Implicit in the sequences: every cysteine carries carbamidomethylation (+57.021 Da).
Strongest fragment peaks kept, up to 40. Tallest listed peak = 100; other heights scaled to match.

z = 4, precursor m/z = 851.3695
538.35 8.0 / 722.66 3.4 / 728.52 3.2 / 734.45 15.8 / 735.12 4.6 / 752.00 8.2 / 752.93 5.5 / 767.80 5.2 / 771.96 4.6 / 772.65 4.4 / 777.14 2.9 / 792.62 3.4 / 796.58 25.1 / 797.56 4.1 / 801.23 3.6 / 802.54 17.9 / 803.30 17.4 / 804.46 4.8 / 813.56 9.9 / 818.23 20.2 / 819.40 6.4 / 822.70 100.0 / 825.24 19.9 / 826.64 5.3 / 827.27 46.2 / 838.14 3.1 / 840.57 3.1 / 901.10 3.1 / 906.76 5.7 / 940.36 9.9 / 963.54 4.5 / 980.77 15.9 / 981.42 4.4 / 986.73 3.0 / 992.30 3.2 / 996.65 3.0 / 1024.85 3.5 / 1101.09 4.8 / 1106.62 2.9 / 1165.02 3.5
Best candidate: SDQSSTEDS(ph)GKPTGGNSGKPTGGDSGKPTEAGSNK (prob. 0.20); S(ph)DQSSTEDSGKPTGGNSGKPTGGDSGKPTEAGSNK (prob. 0.20); SDQS(ph)STEDSGKPTGGNSGKPTGGDSGKPTEAGSNK (prob. 0.15); SDQSS(ph)TEDSGKPTGGNSGKPTGGDSGKPTEAGSNK (prob. 0.15)
Neutral mass: 3401.449 Da
Marked peaks (first sequence): 538.35 y11 2+ or y17-H2O 3+ | 734.45 y24 3+ | 752.00 y16 2+ | 827.27 parent-H3PO4 4+ | 838.14 b18-H3PO4 2+ | 1101.09 y24 2+

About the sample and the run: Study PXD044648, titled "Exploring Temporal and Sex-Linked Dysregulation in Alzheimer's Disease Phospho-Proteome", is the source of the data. organism=Mus musculus. Conditions of this sample: material: hippocampus; time: 9 months of age; extract: TiO2-enriched phosphopeptides. Proteins were cut into peptides with trypsin. Peptides were fragmented with CID and the spectra were recorded on LTQ Orbitrap Elite. Expect fragment mass errors of up to 0.5 m/z.